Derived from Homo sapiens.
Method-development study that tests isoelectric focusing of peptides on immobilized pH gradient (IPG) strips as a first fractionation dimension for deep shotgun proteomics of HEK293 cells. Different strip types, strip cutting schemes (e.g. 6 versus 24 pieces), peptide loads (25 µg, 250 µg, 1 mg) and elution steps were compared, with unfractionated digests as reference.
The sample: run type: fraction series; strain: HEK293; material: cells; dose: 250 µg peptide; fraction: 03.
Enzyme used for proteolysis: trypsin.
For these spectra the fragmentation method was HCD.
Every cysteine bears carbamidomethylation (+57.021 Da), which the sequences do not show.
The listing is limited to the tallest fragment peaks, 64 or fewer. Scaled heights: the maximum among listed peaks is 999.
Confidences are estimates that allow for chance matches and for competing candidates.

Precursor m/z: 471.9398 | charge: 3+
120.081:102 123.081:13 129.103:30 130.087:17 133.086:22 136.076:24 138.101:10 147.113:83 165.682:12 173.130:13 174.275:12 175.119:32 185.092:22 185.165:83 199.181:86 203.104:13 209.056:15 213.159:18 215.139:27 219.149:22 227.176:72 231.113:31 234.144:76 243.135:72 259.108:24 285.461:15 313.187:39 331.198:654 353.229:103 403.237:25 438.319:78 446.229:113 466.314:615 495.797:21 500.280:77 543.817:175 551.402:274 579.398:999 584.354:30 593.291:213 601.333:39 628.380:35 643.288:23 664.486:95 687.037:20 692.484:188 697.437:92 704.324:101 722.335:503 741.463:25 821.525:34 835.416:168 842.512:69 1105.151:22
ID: RPVLLIEFDPSK
Estimated confidence: secure
PTMs: none
Elemental formula: C66H108N16O18
Calculated monoisotopic mass: 1412.8028 Da
Mass error: -3.7 ppm
Order not fixed by the main ion series: R1-V3
Fragment assignments:
- immonium F, 120.08
- y1-H2O, 129.10
- y1-NH3, 130.09
- y1, 147.11
- internal PS, 185.09
- internal VL-CO, 185.17
- internal LL-CO, 199.18
- internal VL, 213.16
- internal IE-CO, 215.14
- internal LL, 227.18
- y2, 234.14
- internal IE, 243.14
- y3-H2O, 313.19
- y3, 331.20
- b3, 353.23
- a4, 438.32
- y4, 446.23
- b4, 466.31
- a5, 551.40
- b5, 579.40
- y5, 593.29
- a6, 664.49
- b6, 692.48
- y6-H2O, 704.32
- y6, 722.34
- b7, 821.53
- y7, 835.42